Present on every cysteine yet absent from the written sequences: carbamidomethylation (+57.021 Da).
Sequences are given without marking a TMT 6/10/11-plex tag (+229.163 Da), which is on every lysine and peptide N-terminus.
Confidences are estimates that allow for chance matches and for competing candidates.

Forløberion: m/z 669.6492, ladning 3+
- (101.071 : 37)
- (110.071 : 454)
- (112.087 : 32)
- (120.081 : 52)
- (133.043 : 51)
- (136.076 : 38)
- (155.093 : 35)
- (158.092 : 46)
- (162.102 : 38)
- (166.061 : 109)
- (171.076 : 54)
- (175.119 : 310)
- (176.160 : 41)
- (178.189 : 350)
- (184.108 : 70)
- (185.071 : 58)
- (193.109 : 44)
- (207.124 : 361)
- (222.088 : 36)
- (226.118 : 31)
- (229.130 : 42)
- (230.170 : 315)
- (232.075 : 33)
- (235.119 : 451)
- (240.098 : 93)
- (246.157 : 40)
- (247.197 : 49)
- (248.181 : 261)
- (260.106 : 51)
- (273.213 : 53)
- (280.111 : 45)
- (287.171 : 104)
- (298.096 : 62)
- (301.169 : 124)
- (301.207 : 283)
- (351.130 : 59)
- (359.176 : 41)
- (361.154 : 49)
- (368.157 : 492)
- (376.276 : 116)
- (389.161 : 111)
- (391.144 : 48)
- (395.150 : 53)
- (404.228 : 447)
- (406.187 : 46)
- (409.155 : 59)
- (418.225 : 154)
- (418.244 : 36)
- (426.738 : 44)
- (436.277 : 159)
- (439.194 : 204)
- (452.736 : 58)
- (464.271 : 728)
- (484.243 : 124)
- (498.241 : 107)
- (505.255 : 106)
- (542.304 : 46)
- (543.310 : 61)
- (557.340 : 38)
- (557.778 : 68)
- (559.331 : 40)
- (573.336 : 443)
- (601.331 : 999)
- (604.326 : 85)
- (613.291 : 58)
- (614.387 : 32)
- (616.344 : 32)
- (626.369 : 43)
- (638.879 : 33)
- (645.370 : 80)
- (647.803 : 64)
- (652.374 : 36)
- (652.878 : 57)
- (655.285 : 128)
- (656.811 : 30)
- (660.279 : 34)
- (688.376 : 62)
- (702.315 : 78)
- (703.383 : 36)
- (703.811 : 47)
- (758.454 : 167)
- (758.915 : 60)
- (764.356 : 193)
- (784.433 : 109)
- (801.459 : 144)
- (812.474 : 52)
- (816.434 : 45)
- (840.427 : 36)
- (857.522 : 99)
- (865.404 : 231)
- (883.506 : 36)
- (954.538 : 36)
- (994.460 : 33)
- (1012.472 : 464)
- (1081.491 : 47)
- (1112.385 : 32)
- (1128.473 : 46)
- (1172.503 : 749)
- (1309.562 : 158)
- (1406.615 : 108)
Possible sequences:
* AYHPHCFTCVVCAR (very high)
Modifications: only the fixed ones
Chemical formula: C84[13C]4H132N25[15N]O22S3
Monoisotopic mass: 2005.9276 Da
Cleavages seen: 13 of 13
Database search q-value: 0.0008
Observed mass: 2005.926 Da
Identified fragments:
175.119,y1
246.157,y2
406.187,y3
505.255,y4
604.326,y5
764.356,y6
865.404,y7
1012.472,y8
1172.503,y9
1309.562,y10
655.285,y10^2+
1406.615,y11
703.811,y11^2+
301.207,b1
464.271,b2
601.331,b3
301.169,b3^2+
418.225,b5^2+
498.241,b6^2+
702.315,b9^2+
158.092,y1-NH3
229.130,y2-NH3
389.161,y3-NH3
994.460,y8-H2O
613.291,b8-H2O^2+
273.213,a1
436.277,a2
573.336,a3
207.124,internal-HP-CO
232.075,internal-CA
235.119,internal-HP
260.106,internal-CV
298.096,internal-HC
359.176,internal-CVV
361.154,internal-TCV
391.144,internal-CFT-H2O
395.150,internal-PHC
409.155,internal-CFT
110.071,imm(H)
112.087,imm(R-NH3)
120.081,imm(F)
133.043,imm(C(cam))
136.076,imm(Y)
230.170,tag ion

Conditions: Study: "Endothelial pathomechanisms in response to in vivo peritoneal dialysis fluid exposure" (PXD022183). Organism(s): Homo sapiens. Digestion protease: trypsin. MS/MS on Q Exactive, fragmentation by HCD.